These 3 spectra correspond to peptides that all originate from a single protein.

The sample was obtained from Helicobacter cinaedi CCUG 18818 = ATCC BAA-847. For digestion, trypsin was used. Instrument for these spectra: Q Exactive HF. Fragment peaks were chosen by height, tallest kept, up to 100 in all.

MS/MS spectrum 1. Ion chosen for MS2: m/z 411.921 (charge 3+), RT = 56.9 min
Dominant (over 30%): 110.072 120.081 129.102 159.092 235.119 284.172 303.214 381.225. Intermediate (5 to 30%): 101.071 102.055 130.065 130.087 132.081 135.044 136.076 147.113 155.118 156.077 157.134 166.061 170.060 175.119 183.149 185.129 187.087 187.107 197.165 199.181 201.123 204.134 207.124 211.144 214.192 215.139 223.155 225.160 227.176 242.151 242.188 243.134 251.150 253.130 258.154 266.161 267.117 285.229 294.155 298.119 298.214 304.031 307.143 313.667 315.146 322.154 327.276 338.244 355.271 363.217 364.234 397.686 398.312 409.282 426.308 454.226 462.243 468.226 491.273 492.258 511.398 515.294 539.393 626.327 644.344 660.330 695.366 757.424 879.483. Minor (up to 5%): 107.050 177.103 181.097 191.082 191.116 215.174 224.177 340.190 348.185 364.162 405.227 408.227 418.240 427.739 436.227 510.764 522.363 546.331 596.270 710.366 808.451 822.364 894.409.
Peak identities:
y1 +K: 147.113
y2 +H: 284.172
y3 +P: 381.225
y3++: 191.116
y5 +WQ: 695.366
y5++: 348.185
y6 +I: 808.451
y7 +A: 879.483
b2 +KI: 242.188
b3 +I: 355.271
b4 +A: 426.308
b5 +I: 539.393
y1-H2O: 129.102
y1-NH3: 130.087
y2-H2O: 266.161
y3-H2O: 363.217
y4-H2O: 491.273
y4-NH3: 492.258
b2-H2O: 224.177
b2-NH3: 225.160
b3-NH3: 338.244
b4-NH3: 409.282
b5-NH3: 522.363
a2: 214.192
a3: 327.276
a4: 398.312
a5: 511.398
int IIA: 298.214
imm Q: 101.071
imm H: 110.072
imm W: 159.092
Proposed peptide: KIIAIWQPHK [confident]

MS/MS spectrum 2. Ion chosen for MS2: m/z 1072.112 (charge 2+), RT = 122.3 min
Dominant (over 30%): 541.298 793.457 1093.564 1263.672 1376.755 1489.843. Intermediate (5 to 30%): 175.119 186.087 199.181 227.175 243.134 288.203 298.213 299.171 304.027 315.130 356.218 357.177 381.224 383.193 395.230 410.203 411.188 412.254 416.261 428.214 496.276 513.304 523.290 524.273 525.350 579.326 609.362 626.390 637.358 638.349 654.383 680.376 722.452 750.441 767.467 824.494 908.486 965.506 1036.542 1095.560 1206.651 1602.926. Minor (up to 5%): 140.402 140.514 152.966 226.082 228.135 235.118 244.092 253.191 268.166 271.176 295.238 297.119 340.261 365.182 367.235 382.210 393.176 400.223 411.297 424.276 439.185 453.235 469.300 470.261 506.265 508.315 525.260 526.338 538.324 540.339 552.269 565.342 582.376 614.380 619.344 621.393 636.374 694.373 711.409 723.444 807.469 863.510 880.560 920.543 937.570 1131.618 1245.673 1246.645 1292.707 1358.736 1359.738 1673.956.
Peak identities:
y1 +R: 175.119
y2 +L: 288.203
y3 +Q: 416.261
y4 +Y: 579.326
y5 +T: 680.376
y6 +I: 793.457
y7 +D: 908.486
y8 +G: 965.506
y9 +A: 1036.542
y10 +G: 1093.564
y11 +L: 1206.651
y12 +G: 1263.672
y13 +I: 1376.755
y14 +I: 1489.843
y15 +L: 1602.926
y16 +A: 1673.956
b2 +IL: 227.175
b3 +E: 356.218
b4 +N: 470.261
b5 +A: 541.298
b6 +L: 654.383
b7 +I: 767.467
b9 +IG: 937.570
y2-NH3: 271.176
y12-NH3: 1246.645
y13-H2O: 1358.736
y13-NH3: 1359.738
b4-NH3: 453.235
b5-H2O: 523.290
b5-NH3: 524.273
b6-H2O: 636.374
b6-NH3: 637.358
b7-NH3: 750.441
b9-NH3: 920.543
a2: 199.181
a5: 513.304
a6: 626.390
int NA: 186.087
int EN-H2O: 226.082
int GLG: 228.135
int LE: 243.134
int EN: 244.092
int ENA-H2O: 297.119
int ALI: 298.213
int NAL: 299.171
int ENA: 315.130
int LII: 340.261
int LEN: 357.177
int TYQ: 393.176
int ALII: 411.297
int NALI: 412.254
int LENA: 428.214
int ITYQ: 506.265
Proposed peptide: ILENALIIGLGAGDITYQLR [confident]

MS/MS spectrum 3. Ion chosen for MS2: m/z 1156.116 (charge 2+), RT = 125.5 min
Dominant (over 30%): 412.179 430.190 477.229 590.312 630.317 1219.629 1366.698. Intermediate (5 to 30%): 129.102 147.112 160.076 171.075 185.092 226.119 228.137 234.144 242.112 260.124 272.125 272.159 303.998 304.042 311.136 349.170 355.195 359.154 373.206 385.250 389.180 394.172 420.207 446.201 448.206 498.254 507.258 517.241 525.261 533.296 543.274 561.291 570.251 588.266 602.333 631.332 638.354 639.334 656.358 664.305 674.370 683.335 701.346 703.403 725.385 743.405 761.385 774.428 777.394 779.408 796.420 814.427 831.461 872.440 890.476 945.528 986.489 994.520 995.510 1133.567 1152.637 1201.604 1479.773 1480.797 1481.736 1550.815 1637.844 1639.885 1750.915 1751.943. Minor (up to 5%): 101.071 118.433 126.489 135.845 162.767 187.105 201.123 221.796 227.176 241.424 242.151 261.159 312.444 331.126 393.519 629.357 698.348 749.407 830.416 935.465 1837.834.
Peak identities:
y1 +K: 147.112
y2 +S: 234.144
y3 +D: 349.170
y4 +A: 420.207
y5 +G: 477.229
y6 +I: 590.312
y7 +I: 703.403
y8 +A: 774.428
y9 +G: 831.461
y10 +Y: 994.520
y12 +PQ: 1219.629
y13 +F: 1366.698
y14 +I: 1479.773
y15 +A: 1550.815
y16 +S: 1637.844
y17 +L: 1750.915
b5: 448.206
b6 +I: 561.291
b7 +L: 674.370
b10 +SAI: 945.528
y1-H2O: 129.102
y12-H2O: 1201.604
b2-H2O: 171.075
b3-H2O: 272.125
b4-H2O: 359.154
b5-H2O: 430.190
b6-H2O: 543.274
b7-H2O: 656.358
b9-H2O: 814.427
int LS: 201.123
int PQ: 226.119
int IL: 227.176
int TSA-H2O: 242.112
int GAI: 242.151
int TSA: 260.124
int IF: 261.159
int SAI: 272.159
int GADS: 331.126
int TSAI: 373.206
int PQY: 389.180
int PQYG: 446.201
int PQYGA: 517.241
imm Q: 101.071
Proposed peptide: STTSAILSAIFPQYGAIIGADSK [confident]

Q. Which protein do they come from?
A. UDP-N-acetylmuramate--L-alanine ligase (murC, A0AAI8MPB9).

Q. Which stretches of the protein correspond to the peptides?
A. STTSAILSAIFPQYGAIIGADSK (112-134), KIIAIWQPHK (336-345), ILENALIIGLGAGDITYQLR (417-436).

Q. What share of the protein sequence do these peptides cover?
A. Of the 439 residues in the protein, the peptides cover 53, or 12%.